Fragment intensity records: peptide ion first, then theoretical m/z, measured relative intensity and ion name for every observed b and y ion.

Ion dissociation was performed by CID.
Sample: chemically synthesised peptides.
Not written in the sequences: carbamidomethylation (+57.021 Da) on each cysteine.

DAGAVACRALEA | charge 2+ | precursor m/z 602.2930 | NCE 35
(187.07 23) (b2+)
(219.10 50) (y2+)
(244.09 34) (b3+)
(315.13 83) (b4+)
(332.18 25) (y3+)
(360.18 1) (y6++)
(401.19 5) (b8++)
(403.22 11) (y4+)
(414.20 110) (b5+)
(436.71 34) (b9++)
(445.23 6) (y8++)
(480.75 5) (y9++)
(485.24 45) (b6+)
(493.25 95) (b10++)
(509.26 31) (y10++)
(557.77 999) (b11++)
(559.32 44) (y5+)
(645.27 22) (b7+)
(719.35 70) (y6+)
(790.39 212) (y7+)
(801.37 38) (b8+)
(872.40 105) (b9+)
(889.46 97) (y8+)
(960.49 5) (y9+)
(985.49 347) (b10+)
(1017.51 77) (y10+)
(1088.55 1) (y11+)
(1114.53 1) (b11+)

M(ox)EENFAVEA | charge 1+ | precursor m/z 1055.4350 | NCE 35
(318.17 6) (y3+)
(389.20 1) (y4+)
(406.13 54) (b3+)
(520.17 72) (b4+)
(536.27 13) (y5+)
(650.31 61) (y6+)
(667.24 286) (b5+)
(738.28 317) (b6+)
(779.36 29) (y7+)
(837.34 999) (b7+)
(908.40 5) (y8+)
(966.39 702) (b8+)

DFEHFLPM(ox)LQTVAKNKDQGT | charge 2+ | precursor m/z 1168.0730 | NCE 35
(392.15 4) (b3+)
(420.17 7) (y4+)
(529.20 248) (b4+)
(531.28 15) (y10++)
(548.27 104) (y5+)
(595.31 22) (y11++)
(651.85 19) (y12++)
(662.31 180) (y6+)
(676.27 689) (b5+)
(688.32 17) (b11++)
(725.37 9) (y13++)
(773.37 117) (b13++)
(789.36 996) (b6+)
(790.41 999) (y7+)
(830.44 18) (y15++)
(837.42 19) (b14++)
(861.44 364) (y8+)
(886.41 94) (b7+)
(894.44 41) (b15++)
(903.97 34) (y16++)
(958.49 84) (b16++)
(960.51 169) (y9+)
(1033.44 50) (b8+)
(1037.03 60) (y18++)
(1061.56 202) (y10+)
(1146.53 183) (b9+)
(1189.62 64) (y11+)
(1274.59 90) (b10+)
(1302.70 60) (y12+)
(1375.64 29) (b11+)
(1449.74 43) (y13+)
(1474.70 120) (b12+)
(1545.74 77) (b13+)
(1546.79 830) (y14+)
(1659.87 124) (y15+)
(1673.84 44) (b14+)
(1787.88 5) (b15+)
(1806.94 32) (y16+)
(1915.97 8) (b16+)

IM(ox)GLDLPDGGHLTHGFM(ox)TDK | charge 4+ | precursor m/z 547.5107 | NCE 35
(182.10 1) (y3++)
(261.13 20) (b2+)
(262.14 6) (y2+)
(284.46 4) (y7+++)
(318.14 5) (y8+++)
(318.15 5) (b3+)
(329.15 4) (y5++)
(363.19 3) (y3+)
(401.53 8) (y10+++)
(420.53 7) (y11+++)
(426.19 7) (y7++)
(431.23 14) (b4+)
(439.54 56) (y12+++)
(476.71 11) (y8++)
(477.88 7) (y13+++)
(510.22 999) (y4+)
(510.23 999) (y14+++)
(533.26 22) (y9++)
(586.27 14) (y16+++)
(618.31 3) (b12++)
(630.30 18) (y11++)
(642.63 26) (b18+++)
(642.97 26) (y18+++)
(657.29 10) (y5+)
(658.81 34) (y12++)
(659.34 127) (b6+)
(668.83 9) (b13++)
(680.98 15) (b19+++)
(691.98 26) (y19+++)
(714.31 15) (y6+)
(716.32 164) (y13++)
(737.36 10) (b14++)
(764.85 166) (y14++)
(765.87 59) (b15++)
(821.39 4) (y15++)
(839.41 3) (b16++)
(851.37 4) (y7+)
(871.42 9) (b8+)
(878.90 19) (y16++)
(928.44 1) (b9+)
(935.44 1) (y17++)
(952.42 1) (y8+)
(963.45 1) (b18++)
(963.95 1) (y18++)
(985.47 2) (b10+)
(1037.47 1) (y19++)
(1065.50 1) (y9+)
(1202.56 1) (y10+)

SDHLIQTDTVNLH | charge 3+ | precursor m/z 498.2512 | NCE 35
(156.08 198) (y1+)
(192.11 4) (y3++)
(203.07 18) (b2+)
(227.11 38) (b4++)
(241.64 50) (y4++)
(269.16 168) (y2+)
(283.65 89) (b5++)
(292.16 170) (y5++)
(340.13 104) (b3+)
(347.68 548) (b6++)
(349.68 105) (y6++)
(383.20 546) (y3+)
(398.20 401) (b7++)
(400.20 269) (y7++)
(453.21 230) (b4+)
(455.72 999) (b8++)
(464.23 305) (y8++)
(482.27 632) (y4+)
(506.24 374) (b9++)
(520.77 26) (y9++)
(555.77 133) (b10++)
(566.29 411) (b5+)
(577.31 22) (y10++)
(583.32 807) (y5+)
(612.80 85) (b11++)
(669.34 132) (b12++)
(694.35 352) (b6+)
(698.35 395) (y6+)
(703.36 16) (y12++)
(795.40 92) (b7+)
(799.39 315) (y7+)
(910.43 86) (b8+)
(927.45 2) (y8+)
(1011.47 14) (b9+)
(1040.54 1) (y9+)
(1224.59 1) (b11+)

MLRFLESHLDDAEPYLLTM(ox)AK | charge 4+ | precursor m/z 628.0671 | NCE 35
(183.10 2) (y3++)
(201.12 4) (b3++)
(218.15 12) (y2+)
(245.13 4) (b2+)
(290.16 25) (y5++)
(331.20 2) (b5++)
(338.84 4) (b8+++)
(346.70 79) (y6++)
(365.19 44) (y3+)
(401.23 4) (b3+)
(414.88 3) (b10+++)
(428.24 9) (y7++)
(439.23 2) (b7++)
(453.22 5) (b11+++)
(466.23 219) (y4+)
(476.76 17) (y8++)
(476.90 613) (b12+++)
(519.92 55) (b13+++)
(541.28 11) (y9++)
(548.30 7) (b4+)
(552.27 173) (b14+++)
(564.31 14) (b9++)
(579.32 365) (y5+)
(606.62 31) (b15+++)
(616.96 22) (y16+++)
(621.82 6) (b10++)
(634.32 2) (y11++)
(644.32 148) (b16+++)
(654.66 1) (y17+++)
(661.39 5) (b5+)
(679.33 27) (b11++)
(682.01 102) (b17+++)
(691.83 6) (y12++)
(692.40 163) (y6+)
(703.68 2) (y18+++)
(714.85 102) (b12++)
(715.69 84) (b18+++)
(748.37 7) (y13++)
(755.71 24) (y19+++)
(764.71 14) (b19+++)
(779.37 999) (b13++)
(790.43 10) (b6+)
(793.41 13) (y20+++)
(816.90 8) (y14++)
(827.90 122) (b14++)
(855.46 35) (y7+)
(860.42 2) (y15++)
(877.46 8) (b7+)
(952.52 43) (y8+)
(981.48 1) (y17++)
(1014.52 2) (b8+)
(1022.51 21) (b17++)
(1055.01 2) (y18++)
(1081.56 7) (y9+)
(1127.60 2) (b9+)
(1146.56 1) (b19++)
(1182.07 1) (b20++)
(1242.63 1) (b10+)
(1357.66 1) (b11+)
(1428.69 1) (b12+)
(1557.74 1) (b13+)

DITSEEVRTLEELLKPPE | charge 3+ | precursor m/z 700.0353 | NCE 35
(229.12 7) (b2+)
(245.11 73) (y2+)
(292.18 1) (y5++)
(330.17 6) (b3+)
(342.17 419) (y3+)
(348.72 4) (y6++)
(413.24 9) (y7++)
(417.20 3) (b4+)
(465.73 4) (b8++)
(470.26 326) (y4+)
(477.76 13) (y8++)
(516.25 21) (b9++)
(534.30 5) (y9++)
(546.24 10) (b5+)
(572.80 63) (b10++)
(583.34 241) (y5+)
(637.32 81) (b11++)
(662.88 35) (y11++)
(675.28 15) (b6+)
(696.43 1) (y6+)
(712.41 11) (y12++)
(758.38 676) (b13++)
(774.35 18) (b7+)
(776.93 21) (y13++)
(814.92 999) (b14++)
(825.47 44) (y7+)
(841.45 12) (y14++)
(878.97 403) (b15++)
(884.97 30) (y15++)
(927.50 63) (b16++)
(930.45 24) (b8+)
(935.49 73) (y16++)
(954.51 51) (y8+)
(976.02 29) (b17++)
(1031.50 24) (b9+)
(1067.60 2) (y9+)
(1144.58 34) (b10+)
(1168.65 3) (y10+)
(1273.63 13) (b11+)
(1402.67 20) (b12+)
(1515.75 16) (b13+)
(1628.84 20) (b14+)

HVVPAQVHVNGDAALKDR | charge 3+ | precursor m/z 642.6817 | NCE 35
(217.13 5) (b4++)
(237.13 109) (b2+)
(266.17 7) (y4++)
(290.15 26) (y2+)
(336.20 69) (b3+)
(337.20 32) (y6++)
(366.21 14) (b7++)
(418.24 17) (y3+)
(423.23 12) (y8++)
(433.26 10) (b4+)
(434.74 85) (b8++)
(480.25 37) (y9++)
(484.28 61) (b9++)
(504.29 21) (b5+)
(531.32 25) (y4+)
(541.30 59) (b10++)
(569.81 31) (b11++)
(598.31 102) (y11++)
(602.36 64) (y5+)
(627.32 54) (b12++)
(632.35 57) (b6+)
(647.85 10) (y12++)
(673.40 60) (y6+)
(698.36 21) (b14++)
(711.88 53) (y13++)
(731.42 68) (b7+)
(747.39 27) (y14++)
(754.90 24) (b15++)
(788.43 35) (y7+)
(795.92 494) (y15++)
(845.45 999) (y8+)
(845.46 999) (y16++)
(868.48 42) (b8+)
(876.46 103) (b17++)
(894.99 161) (y17++)
(959.49 65) (y9+)
(967.55 9) (b9+)
(1058.56 50) (y10+)
(1081.59 11) (b10+)
(1138.61 25) (b11+)
(1195.62 28) (y11+)
(1294.69 1) (y12+)

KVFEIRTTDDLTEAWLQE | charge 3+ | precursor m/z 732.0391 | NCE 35
(228.17 1) (b2+)
(276.12 56) (y2+)
(309.19 1) (b5++)
(375.24 2) (b3+)
(387.24 3) (b6++)
(389.20 49) (y3+)
(488.28 4) (b8++)
(504.28 9) (b4+)
(545.80 16) (b9++)
(575.28 60) (y4+)
(603.31 36) (b10++)
(617.37 12) (b5+)
(646.32 34) (y5+)
(659.85 53) (b11++)
(710.38 66) (b12++)
(773.47 4) (b6+)
(774.90 150) (b13++)
(775.36 150) (y6+)
(810.42 204) (b14++)
(845.92 9) (y14++)
(874.51 8) (b7+)
(876.41 15) (y7+)
(903.46 982) (b15++)
(910.44 13) (y15++)
(960.00 999) (b16++)
(975.56 6) (b8+)
(983.97 6) (y16++)
(989.49 4) (y8+)
(1024.03 703) (b17++)
(1033.51 14) (y17++)
(1090.59 5) (b9+)
(1104.52 2) (y9+)
(1205.62 1) (b10+)
(1219.55 4) (y10+)
(1318.70 1) (b11+)
(1320.60 1) (y11+)
(1421.64 1) (y12+)

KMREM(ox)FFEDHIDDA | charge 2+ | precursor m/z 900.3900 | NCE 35
(320.11 2) (y3+)
(416.24 23) (b3+)
(433.19 23) (y4+)
(481.20 55) (y8++)
(545.29 13) (b4+)
(558.25 18) (b8++)
(570.25 232) (y5+)
(615.77 40) (b9++)
(628.25 33) (y10++)
(684.30 106) (b10++)
(685.28 102) (y6+)
(692.32 11) (b5+)
(692.77 11) (y11++)
(740.84 323) (b11++)
(770.82 32) (y12++)
(798.35 416) (b12++)
(814.32 129) (y7+)
(836.34 335) (y13++)
(839.39 64) (b6+)
(855.87 999) (b13++)
(961.39 19) (y8+)
(986.46 27) (b7+)
(1108.46 36) (y9+)
(1115.50 87) (b8+)
(1230.53 295) (b9+)
(1255.49 10) (y10+)
(1367.59 21) (b10+)
(1540.64 14) (y12+)
(1671.68 7) (y13+)

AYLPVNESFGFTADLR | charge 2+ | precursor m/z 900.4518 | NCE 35
(288.20 34) (y2+)
(348.19 22) (b3+)
(403.23 19) (y3+)
(445.24 4) (b4+)
(474.27 18) (y4+)
(544.31 16) (b5+)
(571.78 3) (y10++)
(575.31 70) (y5+)
(628.80 4) (y11++)
(658.36 11) (b6+)
(678.33 3) (y12++)
(722.38 29) (y6+)
(726.86 999) (y13++)
(779.40 128) (y7+)
(783.40 248) (y14++)
(787.40 49) (b7+)
(864.93 8) (y15++)
(874.43 15) (b8+)
(926.47 43) (y8+)
(1013.51 90) (y9+)
(1021.50 27) (b9+)
(1078.52 14) (b10+)
(1142.55 37) (y10+)
(1225.59 38) (b11+)
(1256.59 51) (y11+)
(1326.64 13) (b12+)
(1355.66 9) (y12+)
(1397.67 7) (b13+)
(1452.71 175) (y13+)
(1512.70 24) (b14+)
(1565.80 6) (y14+)
(1625.78 10) (b15+)